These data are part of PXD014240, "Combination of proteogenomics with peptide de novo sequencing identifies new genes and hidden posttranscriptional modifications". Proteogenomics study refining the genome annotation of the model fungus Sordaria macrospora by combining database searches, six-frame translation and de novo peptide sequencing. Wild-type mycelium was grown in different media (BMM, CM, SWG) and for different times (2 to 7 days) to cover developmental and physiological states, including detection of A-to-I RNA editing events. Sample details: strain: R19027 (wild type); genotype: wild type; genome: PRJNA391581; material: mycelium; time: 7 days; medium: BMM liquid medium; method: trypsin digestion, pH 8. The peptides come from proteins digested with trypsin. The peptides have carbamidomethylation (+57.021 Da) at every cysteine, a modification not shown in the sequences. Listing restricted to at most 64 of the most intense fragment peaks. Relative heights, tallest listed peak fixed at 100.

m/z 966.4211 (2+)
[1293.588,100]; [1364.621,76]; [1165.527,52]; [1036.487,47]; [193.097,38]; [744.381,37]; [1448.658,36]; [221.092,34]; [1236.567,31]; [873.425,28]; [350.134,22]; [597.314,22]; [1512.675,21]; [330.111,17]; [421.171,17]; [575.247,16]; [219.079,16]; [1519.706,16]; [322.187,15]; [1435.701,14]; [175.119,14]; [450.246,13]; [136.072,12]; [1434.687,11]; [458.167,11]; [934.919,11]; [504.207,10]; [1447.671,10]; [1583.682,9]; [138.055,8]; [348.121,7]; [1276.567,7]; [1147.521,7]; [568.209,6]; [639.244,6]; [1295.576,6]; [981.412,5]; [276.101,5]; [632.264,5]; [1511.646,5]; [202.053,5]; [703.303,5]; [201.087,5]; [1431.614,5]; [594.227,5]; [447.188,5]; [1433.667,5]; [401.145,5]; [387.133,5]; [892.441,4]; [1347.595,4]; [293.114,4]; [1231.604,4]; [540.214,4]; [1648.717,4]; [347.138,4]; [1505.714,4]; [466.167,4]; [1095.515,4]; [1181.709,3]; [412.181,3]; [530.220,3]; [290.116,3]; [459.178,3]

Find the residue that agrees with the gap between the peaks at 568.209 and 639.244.
A gap of 71.035 fits alanine (A), residue mass 71.037.

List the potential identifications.
GYEAM(+15.99)AGAEYEFFQFR (99%)

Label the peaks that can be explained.
1293.588 y10
1364.621 y11
1165.527 y8
1036.487 y7
193.097 a2
744.381 y5
221.092 b2
1236.567 y9
873.425 y6
350.134 b3
597.314 y4
330.111 internal EAM(+15.99)-H2O
421.171 b4
575.247 b6-CH4SO
219.079 internal AM(+15.99)
322.187 y2
175.119 y1
450.246 y3
504.207 b5-CH4SO
1447.671 y12-CH4SO
348.121 internal EAM(+15.99)
1276.567 y10-NH3
1147.521 y8-H2O
568.209 b5
639.244 b6
276.101 internal M(+15.99)AG
632.264 b7-CH4SO
1511.646 y12
703.303 b8-CH4SO
201.087 internal EA
1347.595 y11-NH3
293.114 internal YE
540.214 a5
347.138 internal AM(+15.99)AG
290.116 internal AM(+15.99)A